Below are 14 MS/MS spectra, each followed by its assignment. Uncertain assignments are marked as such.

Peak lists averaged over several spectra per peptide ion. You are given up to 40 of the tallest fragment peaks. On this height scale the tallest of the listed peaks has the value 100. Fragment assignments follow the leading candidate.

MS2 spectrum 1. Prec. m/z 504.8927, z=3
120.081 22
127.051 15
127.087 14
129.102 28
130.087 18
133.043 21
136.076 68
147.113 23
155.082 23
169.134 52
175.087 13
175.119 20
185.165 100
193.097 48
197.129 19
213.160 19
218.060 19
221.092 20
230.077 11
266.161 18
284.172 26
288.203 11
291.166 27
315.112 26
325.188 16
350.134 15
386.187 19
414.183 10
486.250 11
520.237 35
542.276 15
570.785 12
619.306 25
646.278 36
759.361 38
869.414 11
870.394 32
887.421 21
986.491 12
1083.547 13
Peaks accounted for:
147.113 y1
291.166 y3
520.237 y5
619.306 y6
221.092 b2
350.134 b3
129.102 y1-H2O
130.087 y1-NH3
193.097 a2
136.076 imm Y
Match: GYEMLNDAVNDSGK - 90%
Bonds covered: 6 of 13
Protein match: Cyclic di-GMP-binding protein (bcsB, P37652)
Protein positions: 687-700

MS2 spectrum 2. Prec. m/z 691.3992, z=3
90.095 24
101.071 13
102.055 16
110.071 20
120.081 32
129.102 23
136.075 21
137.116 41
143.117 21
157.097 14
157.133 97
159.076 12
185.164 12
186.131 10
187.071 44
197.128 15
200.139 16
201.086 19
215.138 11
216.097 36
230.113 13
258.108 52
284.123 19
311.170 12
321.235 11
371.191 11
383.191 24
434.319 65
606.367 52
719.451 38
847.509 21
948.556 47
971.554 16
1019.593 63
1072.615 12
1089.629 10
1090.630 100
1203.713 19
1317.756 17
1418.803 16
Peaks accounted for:
321.235 y2
434.319 y3
606.367 y5
719.451 y6
847.509 y7
948.556 y8
1019.593 y9
1090.630 y10
1203.713 y11
1317.756 y12
1418.803 y13
1072.615 y10-H2O
157.133 a2
129.102 internal VG-CO
157.097 internal VG
159.076 internal GE-CO
187.071 internal GE
197.128 internal LT-H2O
201.086 internal EA
215.138 internal LT
216.097 internal TN
230.113 internal TQ
258.108 internal GEA
371.191 internal GEAL
101.071 imm Q
102.055 imm E
Match: LAVGEALTNIAATQIGDIK[Label:13C(6)15N(2)]R[Label:13C(6)15N(4)] - 99%
Bonds covered: 11 of 19
Protein match: Phosphoribosylformylglycinamidine synthase (purL, P15254)
Protein positions: 714-733

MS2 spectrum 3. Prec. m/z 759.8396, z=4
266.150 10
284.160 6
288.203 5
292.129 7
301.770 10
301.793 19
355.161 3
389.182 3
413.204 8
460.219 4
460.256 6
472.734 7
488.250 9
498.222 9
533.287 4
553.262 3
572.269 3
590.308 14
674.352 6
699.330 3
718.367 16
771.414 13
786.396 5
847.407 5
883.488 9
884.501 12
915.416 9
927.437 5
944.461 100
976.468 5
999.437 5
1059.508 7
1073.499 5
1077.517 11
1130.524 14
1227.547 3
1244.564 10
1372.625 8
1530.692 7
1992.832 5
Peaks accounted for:
288.203 y2
533.287 y4
590.308 y5
718.367 y6
847.407 y7
944.461 y8
472.734 y8²⁺
1073.499 y9
1130.524 y10
1244.564 y11
1372.625 y12
1530.692 y14
927.437 y8-NH3
266.150 internal PSV-H2O
284.160 internal PSV
355.161 internal PEQ
413.204 internal PSVE
Match: VSSGAT[Phospho]PAASNAPSVESAQNGEPEQGNMLR - 40%; alternatively VSSGATPAASNAPS[Phospho]VESAQNGEPEQGNMLR - 20%; alternatively VSSGATPAAS[Phospho]NAPSVESAQNGEPEQGNMLR - 15%
Positional isomers that this scan does not fully resolve.

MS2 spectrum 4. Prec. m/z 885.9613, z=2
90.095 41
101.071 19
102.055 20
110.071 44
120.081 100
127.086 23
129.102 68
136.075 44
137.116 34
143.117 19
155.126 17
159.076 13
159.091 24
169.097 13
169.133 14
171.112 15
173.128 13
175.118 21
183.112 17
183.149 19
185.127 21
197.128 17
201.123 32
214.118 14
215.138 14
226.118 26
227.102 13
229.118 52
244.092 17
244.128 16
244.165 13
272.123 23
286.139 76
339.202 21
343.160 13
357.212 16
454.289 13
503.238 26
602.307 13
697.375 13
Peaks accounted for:
155.126 y1
454.289 y3
697.375 y5
229.118 b2
286.139 b3
137.116 y1-H2O
201.123 a2
272.123 internal DGV
343.160 internal VNE
102.055 imm E
120.081 imm F
159.091 imm W
Match: IDGVFGDTAVVNEWLK[Label:13C(6)15N(2)] - 90%
Bonds covered: 5 of 15
Protein match: ABC transporter arginine-binding protein 1 (artJ, P30860)
Protein positions: 168-183

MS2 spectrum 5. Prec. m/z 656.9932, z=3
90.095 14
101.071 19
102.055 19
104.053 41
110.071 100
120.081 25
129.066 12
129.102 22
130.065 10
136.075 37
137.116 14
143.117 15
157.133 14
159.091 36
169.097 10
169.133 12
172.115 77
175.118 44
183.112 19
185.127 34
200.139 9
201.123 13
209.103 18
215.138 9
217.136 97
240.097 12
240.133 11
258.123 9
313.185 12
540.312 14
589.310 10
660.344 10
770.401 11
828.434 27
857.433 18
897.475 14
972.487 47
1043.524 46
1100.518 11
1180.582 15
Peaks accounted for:
313.185 y3
540.312 y5
857.433 y8
1100.518 y10
185.127 b2
157.133 a2
101.071 imm Q
102.055 imm E
159.091 imm W
Match: IAEAAWQVNESTENIGAR[Label:13C(6)15N(4)] - 90%
Bonds covered: 5 of 17
Protein match: ATP-dependent protease ATPase subunit HslU (hslU, P0A6H5)
Protein positions: 376-393

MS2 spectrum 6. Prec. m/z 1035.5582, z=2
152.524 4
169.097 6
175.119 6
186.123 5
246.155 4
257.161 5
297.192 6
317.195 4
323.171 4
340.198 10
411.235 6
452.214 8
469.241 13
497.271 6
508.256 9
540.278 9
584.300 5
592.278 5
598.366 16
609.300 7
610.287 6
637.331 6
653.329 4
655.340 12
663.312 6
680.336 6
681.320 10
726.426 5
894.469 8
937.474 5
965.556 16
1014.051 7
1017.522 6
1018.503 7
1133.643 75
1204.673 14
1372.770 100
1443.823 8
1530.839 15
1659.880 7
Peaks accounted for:
175.119 y1
246.155 y2
317.195 y3
598.366 y6
726.426 y7
965.556 y10
1133.643 y12
1204.673 y13
1372.770 y15
1530.839 y17
1659.880 y18
169.097 b2
411.235 b4
540.278 b5
937.474 b10
637.331 b14²⁺
609.300 b6-H2O
610.287 b6-NH3
680.336 b7-H2O
681.320 b7-NH3
340.198 internal PAK[Carbamyl]
469.241 internal PAK[Carbamyl]E
Match: APAK[Carbamyl]ESAPAAPAPAAQPALAAR - 95%
Bonds covered: 13 of 21

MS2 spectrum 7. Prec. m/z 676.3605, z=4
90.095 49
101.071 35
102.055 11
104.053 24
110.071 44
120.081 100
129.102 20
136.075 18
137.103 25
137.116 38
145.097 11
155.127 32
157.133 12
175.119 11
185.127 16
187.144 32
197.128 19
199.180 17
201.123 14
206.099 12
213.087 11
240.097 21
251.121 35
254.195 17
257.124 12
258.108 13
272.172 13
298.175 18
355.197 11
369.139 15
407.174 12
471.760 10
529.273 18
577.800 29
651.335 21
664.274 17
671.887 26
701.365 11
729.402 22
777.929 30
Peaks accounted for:
155.127 y1
254.195 y2
671.887 y12²⁺
407.174 b3
664.274 b5
137.116 y1-H2O
251.121 a2
101.071 imm Q
102.055 imm E
104.053 imm M
110.071 imm H
120.081 imm F
Match: MFQQEVTITAPNGLHTR[Label:13C(6)15N(4)]PAAQFVK[Label:13C(6)15N(2)] - 60%

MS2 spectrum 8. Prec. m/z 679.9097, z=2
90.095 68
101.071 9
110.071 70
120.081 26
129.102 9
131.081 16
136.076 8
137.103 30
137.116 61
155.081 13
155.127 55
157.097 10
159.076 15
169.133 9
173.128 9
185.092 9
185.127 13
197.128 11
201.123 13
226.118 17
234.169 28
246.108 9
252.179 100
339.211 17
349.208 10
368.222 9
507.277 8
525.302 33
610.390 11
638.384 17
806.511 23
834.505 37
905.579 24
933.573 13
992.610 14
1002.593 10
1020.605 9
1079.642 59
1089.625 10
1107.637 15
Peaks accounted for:
155.127 y1
252.179 y2
339.211 y3
159.076 b2
246.108 b3
525.302 b5
638.384 b6
368.222 b7²⁺
834.505 b8
933.573 b9
1020.605 b10
1107.637 b11
137.116 y1-H2O
234.169 y2-H2O
1002.593 b10-H2O
1089.625 b11-H2O
131.081 a2
610.390 a6
806.511 a8
905.579 a9
992.610 a10
1079.642 a11
157.097 internal SP-CO
169.133 internal PV-CO
173.128 internal SI-CO
185.092 internal SP
197.128 internal PV
201.123 internal SI
Match: SASIR[Label:13C(6)15N(4)]IPVVSSPK[Label:13C(6)15N(2)] - 99%
Bonds covered: 10 of 12
Protein match: Glutamine synthetase (glnA, P0A9C5)
Protein positions: 341-353

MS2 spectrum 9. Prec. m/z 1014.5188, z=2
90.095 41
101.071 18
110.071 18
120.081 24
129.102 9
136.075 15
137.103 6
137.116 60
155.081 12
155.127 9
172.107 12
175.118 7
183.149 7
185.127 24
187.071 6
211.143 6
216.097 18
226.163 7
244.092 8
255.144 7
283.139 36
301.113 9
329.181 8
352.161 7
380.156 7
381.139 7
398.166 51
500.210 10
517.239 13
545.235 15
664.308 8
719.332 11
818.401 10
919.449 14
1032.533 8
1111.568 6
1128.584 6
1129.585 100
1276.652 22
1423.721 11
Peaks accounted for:
185.127 y1
719.332 y5
818.401 y6
919.449 y7
1032.533 y8
1129.585 y9
1276.652 y10
1111.568 y9-H2O
283.139 internal PGQ
301.113 internal GQD
398.166 internal PGQD
545.235 internal PGQDF
101.071 imm Q
120.081 imm F
136.075 imm Y
Match: AK[Label:13C(6)15N(2)]PGQDFFPLTVNYQER[Label:13C(6)15N(4)] - 98%
Bonds covered: 7 of 16
Protein match: Polyribonucleotide nucleotidyltransferase (pnp, P05055)
Protein positions: 50-66

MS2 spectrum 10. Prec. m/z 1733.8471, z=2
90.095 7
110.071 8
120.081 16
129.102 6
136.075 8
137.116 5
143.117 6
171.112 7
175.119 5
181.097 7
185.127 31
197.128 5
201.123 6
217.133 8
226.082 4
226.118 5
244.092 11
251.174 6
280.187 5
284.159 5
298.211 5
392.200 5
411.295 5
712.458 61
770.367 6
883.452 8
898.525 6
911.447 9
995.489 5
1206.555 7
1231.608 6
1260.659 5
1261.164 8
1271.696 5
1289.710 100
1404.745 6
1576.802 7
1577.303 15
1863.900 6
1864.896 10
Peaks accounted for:
171.112 b2
712.458 y5-NH3
995.489 y16-NH3²⁺
143.117 a2
392.200 internal PFF
120.081 imm F
Match: GINESDMVLMPDAST[GG]AVIDPFFADSTLIIR[GG] - 60%; alternatively PISAAVKEFFGSSQLSQFM[Oxidation]DQNNPLSEITHK - 15%
The evidence is split between these peptides.

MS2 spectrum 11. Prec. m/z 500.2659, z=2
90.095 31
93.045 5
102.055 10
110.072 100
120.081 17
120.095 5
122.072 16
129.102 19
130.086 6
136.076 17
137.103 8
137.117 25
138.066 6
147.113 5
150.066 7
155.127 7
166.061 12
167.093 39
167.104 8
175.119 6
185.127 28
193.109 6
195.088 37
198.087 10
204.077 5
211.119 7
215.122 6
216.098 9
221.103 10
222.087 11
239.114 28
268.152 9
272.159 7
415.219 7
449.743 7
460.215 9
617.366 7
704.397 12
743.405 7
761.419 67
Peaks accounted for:
185.127 y1
617.366 y5
704.397 y6
761.419 y7
449.743 y8²⁺
239.114 b2
743.405 y7-H2O
221.103 b2-H2O
211.119 a2
167.093 internal HG-CO
195.088 internal HG
198.087 internal GSA-H2O
216.098 internal GSA
272.159 internal SAL
110.072 imm H
120.081 imm F
Match: THGSALFTR[Label:13C(6)15N(4)] - 99%
Bonds covered: 5 of 8
Protein match: Polyribonucleotide nucleotidyltransferase (pnp, P05055)
Protein positions: 337-345

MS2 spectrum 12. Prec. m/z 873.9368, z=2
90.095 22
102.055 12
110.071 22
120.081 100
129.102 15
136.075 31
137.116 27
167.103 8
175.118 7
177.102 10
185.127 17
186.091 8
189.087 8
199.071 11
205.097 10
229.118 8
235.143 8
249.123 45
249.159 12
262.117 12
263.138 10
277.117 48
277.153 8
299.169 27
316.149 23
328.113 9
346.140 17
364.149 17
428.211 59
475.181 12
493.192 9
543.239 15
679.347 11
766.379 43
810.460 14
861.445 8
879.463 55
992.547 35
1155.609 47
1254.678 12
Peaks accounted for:
185.127 y1
299.169 y3
428.211 y4
543.239 y5
679.347 y6
766.379 y7
879.463 y8
992.547 y9
1155.609 y10
1254.678 y11
277.117 b2
364.149 b3
493.192 b4
861.445 y8-H2O
346.140 b3-H2O
475.181 b4-H2O
249.123 a2
229.118 internal EV
235.143 internal VY-CO
249.159 internal YI-CO
263.138 internal VY
277.153 internal YI
316.149 internal SEV
102.055 imm E
120.081 imm F
136.075 imm Y
Match: FESEVYILSK[Label:13C(6)15N(2)]DEGGR[Label:13C(6)15N(4)] - 99%
Bonds covered: 12 of 14

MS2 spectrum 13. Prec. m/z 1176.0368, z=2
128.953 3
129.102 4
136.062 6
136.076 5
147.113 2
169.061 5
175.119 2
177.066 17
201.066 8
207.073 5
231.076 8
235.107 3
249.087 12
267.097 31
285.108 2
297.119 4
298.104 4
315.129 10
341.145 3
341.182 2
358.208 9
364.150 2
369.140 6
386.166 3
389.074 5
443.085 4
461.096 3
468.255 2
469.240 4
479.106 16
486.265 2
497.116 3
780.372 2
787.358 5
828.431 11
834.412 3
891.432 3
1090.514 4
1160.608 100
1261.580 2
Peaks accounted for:
147.113 y1
358.208 y3
486.265 y4
787.358 y7
315.129 b3
386.166 b4
129.102 y1-H2O
341.182 y3-NH3
468.255 y4-H2O
469.240 y4-NH3
169.061 b2-NH3
297.119 b3-H2O
298.104 b3-NH3
369.140 b4-NH3
136.076 imm Y
Match: ANEAY[Phospho]LQGQLGNPKGEDQPNK - 90%
Bonds covered: 6 of 20
Protein match: Fructose-bisphosphate aldolase class 2 (fbaA, P0AB71)
Protein positions: 306-326

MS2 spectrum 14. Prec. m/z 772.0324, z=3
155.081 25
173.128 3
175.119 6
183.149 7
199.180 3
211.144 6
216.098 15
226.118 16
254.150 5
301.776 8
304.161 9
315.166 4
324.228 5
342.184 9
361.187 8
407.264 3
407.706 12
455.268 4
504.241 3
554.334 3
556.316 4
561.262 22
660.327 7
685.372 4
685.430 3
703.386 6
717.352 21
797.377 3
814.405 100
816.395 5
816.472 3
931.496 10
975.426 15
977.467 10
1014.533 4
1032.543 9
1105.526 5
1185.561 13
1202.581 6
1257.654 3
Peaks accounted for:
175.119 y1
304.161 y2
504.241 y4
561.262 y5
660.327 y6
717.352 y7
814.405 y8
407.706 y8²⁺
977.467 y9
1105.526 y11
1202.581 y12
342.184 b3
455.268 b4
556.316 b5
703.386 b6
816.472 b7
931.496 b8
797.377 y8-NH3
1185.561 y12-NH3
685.372 b6-H2O
1014.533 b9-H3PO4
155.081 internal PG
183.149 internal PI-CO
211.144 internal PI
226.118 internal PGA
254.150 internal PGV
324.228 internal PII
685.430 internal PIITFI
Match: MPIITFIDT[Phospho]PGAYPGVGAEER - 98%
Bonds covered: 16 of 20
Protein match: Acetyl-coenzyme A carboxylase carboxyl transferase subunit alpha (accA, P0ABD5)
Protein positions: 155-175

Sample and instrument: Sampled organism(s): Escherichia coli. Fragmentation mode: HCD.